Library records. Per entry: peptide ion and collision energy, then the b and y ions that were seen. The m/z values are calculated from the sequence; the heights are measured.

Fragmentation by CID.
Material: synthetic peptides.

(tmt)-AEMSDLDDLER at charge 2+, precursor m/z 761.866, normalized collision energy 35
mz 301.207 rel_int 12 annotation b1
mz 304.162 rel_int 3 annotation y2
mz 417.246 rel_int 72 annotation y3
mz 430.250 rel_int 31 annotation b2
mz 532.273 rel_int 100 annotation y4
mz 547.245 rel_int 1 annotation y9++
mz 561.290 rel_int 18 annotation b3
mz 611.766 rel_int 1 annotation y10++
mz 647.299 rel_int 5 annotation y5
mz 648.322 rel_int 19 annotation b4
mz 763.349 rel_int 6 annotation b5
mz 875.411 rel_int 7 annotation y7
mz 876.433 rel_int 14 annotation b6
mz 962.443 rel_int 11 annotation y8
mz 991.460 rel_int 86 annotation b7
mz 1093.483 rel_int 21 annotation y9
mz 1106.487 rel_int 84 annotation b8
mz 1219.571 rel_int 10 annotation b9
mz 1222.526 rel_int 11 annotation y10
mz 1348.614 rel_int 20 annotation b10

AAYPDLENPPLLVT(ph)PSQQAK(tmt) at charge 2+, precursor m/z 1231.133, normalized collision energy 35
mz 376.276 rel_int 31 annotation y1
mz 447.313 rel_int 45 annotation y2
mz 518.225 rel_int 1 annotation b5
mz 575.371 rel_int 2 annotation y3
mz 631.309 rel_int 38 annotation b6
mz 703.430 rel_int 4 annotation y4
mz 745.913 rel_int 8 annotation y11++
mz 760.351 rel_int 100 annotation b7
mz 790.462 rel_int 1 annotation y5
mz 794.439 rel_int 1 annotation y12++
mz 851.461 rel_int 2 annotation y13++
mz 874.394 rel_int 7 annotation b8
mz 887.515 rel_int 3 annotation y6
mz 915.982 rel_int 4 annotation y14++
mz 971.447 rel_int 37 annotation b9
mz 972.524 rel_int 25 annotation y15++
mz 1030.037 rel_int 4 annotation y16++
mz 1068.500 rel_int 14 annotation b10
mz 1078.564 rel_int 1 annotation y17++
mz 1160.095 rel_int 41 annotation y18++
mz 1167.597 rel_int 54 annotation y8
mz 1181.584 rel_int 17 annotation b11
mz 1195.614 rel_int 9 annotation y19++
mz 1280.681 rel_int 1 annotation y9
mz 1490.818 rel_int 22 annotation y11
mz 1587.871 rel_int 20 annotation y12
mz 1701.914 rel_int 96 annotation y13
mz 1830.956 rel_int 25 annotation y14

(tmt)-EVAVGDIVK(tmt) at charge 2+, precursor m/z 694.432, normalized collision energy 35
mz 359.213 rel_int 46 annotation b1
mz 376.276 rel_int 42 annotation y1
mz 430.276 rel_int 8 annotation y6++
mz 458.281 rel_int 35 annotation b2
mz 475.344 rel_int 20 annotation y2
mz 529.318 rel_int 61 annotation b3
mz 588.428 rel_int 98 annotation y3
mz 628.387 rel_int 45 annotation b4
mz 685.408 rel_int 21 annotation b5
mz 703.455 rel_int 14 annotation y4
mz 760.477 rel_int 69 annotation y5
mz 800.435 rel_int 100 annotation b6
mz 859.545 rel_int 30 annotation y6
mz 913.519 rel_int 20 annotation b7
mz 930.582 rel_int 49 annotation y7
mz 1012.588 rel_int 24 annotation b8
mz 1029.651 rel_int 30 annotation y8

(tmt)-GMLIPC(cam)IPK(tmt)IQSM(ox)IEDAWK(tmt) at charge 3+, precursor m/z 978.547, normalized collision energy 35
mz 376.276 rel_int 14 annotation y1
mz 418.232 rel_int 21 annotation b2
mz 531.316 rel_int 50 annotation b3
mz 562.355 rel_int 7 annotation y2
mz 633.392 rel_int 57 annotation y3
mz 644.400 rel_int 93 annotation b4
mz 734.943 rel_int 21 annotation b9++
mz 748.419 rel_int 14 annotation y4
mz 791.485 rel_int 21 annotation b10++
mz 855.514 rel_int 21 annotation b11++
mz 877.462 rel_int 14 annotation y5
mz 899.030 rel_int 14 annotation b12++
mz 901.484 rel_int 14 annotation b6
mz 960.537 rel_int 43 annotation y12++
mz 1014.568 rel_int 14 annotation b7
mz 1093.611 rel_int 7 annotation b15++
mz 1145.621 rel_int 100 annotation y15++
mz 1151.125 rel_int 50 annotation b16++
mz 1186.643 rel_int 7 annotation b17++
mz 1224.613 rel_int 7 annotation y8
mz 1279.683 rel_int 7 annotation b18++
mz 1352.672 rel_int 7 annotation y9

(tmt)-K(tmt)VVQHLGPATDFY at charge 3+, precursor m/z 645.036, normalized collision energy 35
mz 329.150 rel_int 16 annotation y2
mz 457.315 rel_int 21 annotation b4++
mz 525.845 rel_int 100 annotation b5++
mz 582.387 rel_int 42 annotation b6++
mz 610.898 rel_int 42 annotation b7++
mz 624.306 rel_int 16 annotation y11++
mz 694.943 rel_int 42 annotation b9++
mz 713.314 rel_int 11 annotation y6
mz 745.466 rel_int 5 annotation b10++
mz 770.336 rel_int 16 annotation y7
mz 802.980 rel_int 74 annotation b11++
mz 876.514 rel_int 37 annotation b12++
mz 883.420 rel_int 5 annotation y8

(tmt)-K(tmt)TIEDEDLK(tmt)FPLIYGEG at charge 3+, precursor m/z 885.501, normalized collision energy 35
mz 401.284 rel_int 2 annotation b3++
mz 425.167 rel_int 6 annotation y4
mz 465.805 rel_int 6 annotation b4++
mz 523.318 rel_int 20 annotation b5++
mz 538.251 rel_int 2 annotation y5
mz 587.428 rel_int 14 annotation b1
mz 626.861 rel_int 6 annotation y9++
mz 645.353 rel_int 28 annotation b7++
mz 701.895 rel_int 6 annotation b8++
mz 748.388 rel_int 18 annotation y7
mz 801.560 rel_int 2 annotation b3
mz 895.456 rel_int 8 annotation y8
mz 930.602 rel_int 2 annotation b4
mz 954.058 rel_int 100 annotation b10++
mz 1002.585 rel_int 4 annotation b11++
mz 1045.629 rel_int 12 annotation b5
mz 1059.127 rel_int 56 annotation b12++
mz 1115.669 rel_int 82 annotation b13++
mz 1174.672 rel_int 2 annotation b6
mz 1197.200 rel_int 12 annotation b14++
mz 1225.711 rel_int 10 annotation b15++
mz 1252.714 rel_int 4 annotation y9
mz 1289.699 rel_int 8 annotation b7
mz 1290.232 rel_int 6 annotation b16++
mz 1365.798 rel_int 6 annotation y10
mz 1402.783 rel_int 2 annotation b8
mz 1609.867 rel_int 4 annotation y12

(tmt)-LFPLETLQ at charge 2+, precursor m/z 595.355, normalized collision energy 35
mz 260.160 rel_int 6 annotation y2
mz 343.254 rel_int 64 annotation b1
mz 361.208 rel_int 8 annotation y3
mz 490.251 rel_int 22 annotation y4
mz 700.388 rel_int 19 annotation y6
mz 829.502 rel_int 19 annotation b5
mz 847.456 rel_int 44 annotation y7
mz 930.550 rel_int 19 annotation b6
mz 1043.634 rel_int 100 annotation b7

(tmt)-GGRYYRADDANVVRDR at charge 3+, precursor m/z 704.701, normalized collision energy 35
mz 472.749 rel_int 6 annotation y8++
mz 584.807 rel_int 100 annotation b8++
mz 642.320 rel_int 56 annotation b9++
mz 677.839 rel_int 11 annotation b10++
mz 734.860 rel_int 6 annotation b11++
mz 829.464 rel_int 6 annotation y7
mz 911.979 rel_int 11 annotation b14++
mz 944.491 rel_int 11 annotation y8
mz 969.493 rel_int 100 annotation b15++
mz 1168.606 rel_int 11 annotation b8

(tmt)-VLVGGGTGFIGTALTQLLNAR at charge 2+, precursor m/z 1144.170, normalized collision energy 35
mz 329.239 rel_int 15 annotation b1
mz 360.199 rel_int 5 annotation y3
mz 442.323 rel_int 39 annotation b2
mz 473.283 rel_int 11 annotation y4
mz 541.391 rel_int 39 annotation b3
mz 550.825 rel_int 4 annotation y10++
mz 579.336 rel_int 1 annotation y11++
mz 586.367 rel_int 7 annotation y5
mz 598.413 rel_int 11 annotation b4
mz 635.878 rel_int 1 annotation y12++
mz 655.434 rel_int 15 annotation b5
mz 709.412 rel_int 6 annotation y13++
mz 712.456 rel_int 18 annotation b6
mz 714.426 rel_int 10 annotation y6
mz 788.446 rel_int 12 annotation y15++
mz 813.503 rel_int 20 annotation b7
mz 815.473 rel_int 18 annotation y7
mz 845.468 rel_int 6 annotation y17++
mz 870.525 rel_int 16 annotation b8
mz 873.979 rel_int 9 annotation y18++
mz 923.513 rel_int 3 annotation y19++
mz 928.557 rel_int 18 annotation y8
mz 980.055 rel_int 10 annotation y20++
mz 999.595 rel_int 16 annotation y9
mz 1017.593 rel_int 52 annotation b9
mz 1100.642 rel_int 33 annotation y10
mz 1157.664 rel_int 46 annotation y11
mz 1187.699 rel_int 12 annotation b11
mz 1270.748 rel_int 29 annotation y12
mz 1288.746 rel_int 11 annotation b12
mz 1359.783 rel_int 8 annotation b13
mz 1417.816 rel_int 10 annotation y13
mz 1472.867 rel_int 7 annotation b14
mz 1474.838 rel_int 26 annotation y14
mz 1573.915 rel_int 5 annotation b15
mz 1575.885 rel_int 18 annotation y15
mz 1632.907 rel_int 18 annotation y16
mz 1689.928 rel_int 20 annotation y17
mz 1701.974 rel_int 7 annotation b16
mz 1746.950 rel_int 100 annotation y18
mz 1815.058 rel_int 7 annotation b17
mz 1846.018 rel_int 27 annotation y19
mz 1928.142 rel_int 10 annotation b18
mz 1959.102 rel_int 29 annotation y20

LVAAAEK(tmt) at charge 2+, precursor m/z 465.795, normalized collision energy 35
mz 213.160 rel_int 31 annotation b2
mz 284.197 rel_int 29 annotation b3
mz 324.200 rel_int 4 annotation y4++
mz 355.234 rel_int 37 annotation b4
mz 359.718 rel_int 54 annotation y5++
mz 376.276 rel_int 71 annotation y1
mz 409.253 rel_int 9 annotation y6++
mz 426.271 rel_int 65 annotation b5
mz 505.318 rel_int 100 annotation y2
mz 555.314 rel_int 42 annotation b6
mz 576.355 rel_int 84 annotation y3
mz 647.393 rel_int 39 annotation y4
mz 718.430 rel_int 76 annotation y5

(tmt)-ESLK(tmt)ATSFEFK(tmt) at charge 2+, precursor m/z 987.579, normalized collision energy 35
mz 359.213 rel_int 7 annotation b1
mz 376.276 rel_int 23 annotation y1
mz 446.245 rel_int 11 annotation b2
mz 494.316 rel_int 2 annotation b5++
mz 523.344 rel_int 40 annotation y2
mz 529.790 rel_int 4 annotation y7++
mz 559.329 rel_int 14 annotation b3
mz 588.355 rel_int 2 annotation b7++
mz 652.387 rel_int 18 annotation y3
mz 661.890 rel_int 7 annotation b8++
mz 708.419 rel_int 12 annotation y8++
mz 726.411 rel_int 14 annotation b9++
mz 764.961 rel_int 10 annotation y9++
mz 799.455 rel_int 37 annotation y4
mz 808.477 rel_int 100 annotation y10++
mz 886.487 rel_int 33 annotation y5
mz 916.587 rel_int 83 annotation b4
mz 1058.572 rel_int 37 annotation y7
mz 1088.672 rel_int 16 annotation b6
mz 1175.704 rel_int 12 annotation b7
mz 1322.772 rel_int 16 annotation b8
mz 1415.830 rel_int 17 annotation y8
mz 1451.815 rel_int 63 annotation b9
mz 1528.914 rel_int 10 annotation y9
mz 1598.883 rel_int 33 annotation b10
mz 1615.946 rel_int 25 annotation y10

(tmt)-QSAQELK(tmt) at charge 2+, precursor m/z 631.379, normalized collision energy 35
mz 358.229 rel_int 40 annotation b1
mz 373.734 rel_int 4 annotation y4++
mz 376.276 rel_int 63 annotation y1
mz 409.253 rel_int 3 annotation y5++
mz 445.261 rel_int 22 annotation b2
mz 452.769 rel_int 2 annotation y6++
mz 489.360 rel_int 62 annotation y2
mz 516.298 rel_int 23 annotation b3
mz 618.402 rel_int 32 annotation y3
mz 644.357 rel_int 22 annotation b4
mz 746.461 rel_int 38 annotation y4
mz 773.399 rel_int 53 annotation b5
mz 817.498 rel_int 28 annotation y5
mz 886.483 rel_int 36 annotation b6
mz 904.530 rel_int 100 annotation y6

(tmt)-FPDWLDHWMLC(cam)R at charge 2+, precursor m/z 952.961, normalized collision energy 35
mz 335.150 rel_int 1 annotation y2
mz 377.239 rel_int 19 annotation b1
mz 448.234 rel_int 2 annotation y3
mz 570.787 rel_int 4 annotation b7++
mz 579.274 rel_int 4 annotation y4
mz 589.318 rel_int 44 annotation b3
mz 658.805 rel_int 4 annotation y9++
mz 663.827 rel_int 5 annotation b8++
mz 716.318 rel_int 2 annotation y10++
mz 729.347 rel_int 4 annotation b9++
mz 764.845 rel_int 11 annotation y11++
mz 765.353 rel_int 12 annotation y5
mz 775.398 rel_int 5 annotation b4
mz 785.889 rel_int 3 annotation b10++
mz 865.905 rel_int 3 annotation b11++
mz 888.482 rel_int 16 annotation b5
mz 902.412 rel_int 100 annotation y6
mz 1003.509 rel_int 61 annotation b6
mz 1017.439 rel_int 7 annotation y7
mz 1130.523 rel_int 5 annotation y8
mz 1140.568 rel_int 5 annotation b7
mz 1316.603 rel_int 47 annotation y9
mz 1326.647 rel_int 2 annotation b8
mz 1431.630 rel_int 2 annotation y10
mz 1457.687 rel_int 2 annotation b9
mz 1528.682 rel_int 35 annotation y11
mz 1570.771 rel_int 1 annotation b10
mz 1730.802 rel_int 2 annotation b11

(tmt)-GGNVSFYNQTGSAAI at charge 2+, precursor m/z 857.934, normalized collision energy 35
mz 287.192 rel_int 8 annotation b1
mz 344.213 rel_int 8 annotation b2
mz 418.230 rel_int 8 annotation y5
mz 458.256 rel_int 15 annotation b3
mz 519.277 rel_int 12 annotation y6
mz 557.324 rel_int 62 annotation b4
mz 644.357 rel_int 31 annotation b5
mz 647.336 rel_int 12 annotation y7
mz 761.379 rel_int 42 annotation y8
mz 791.425 rel_int 81 annotation b6
mz 924.442 rel_int 27 annotation y9
mz 954.488 rel_int 100 annotation b7
mz 1068.531 rel_int 35 annotation b8
mz 1071.510 rel_int 12 annotation y10
mz 1158.543 rel_int 19 annotation y11
mz 1196.590 rel_int 54 annotation b9
mz 1297.637 rel_int 23 annotation b10
mz 1354.659 rel_int 8 annotation b11
mz 1441.691 rel_int 12 annotation b12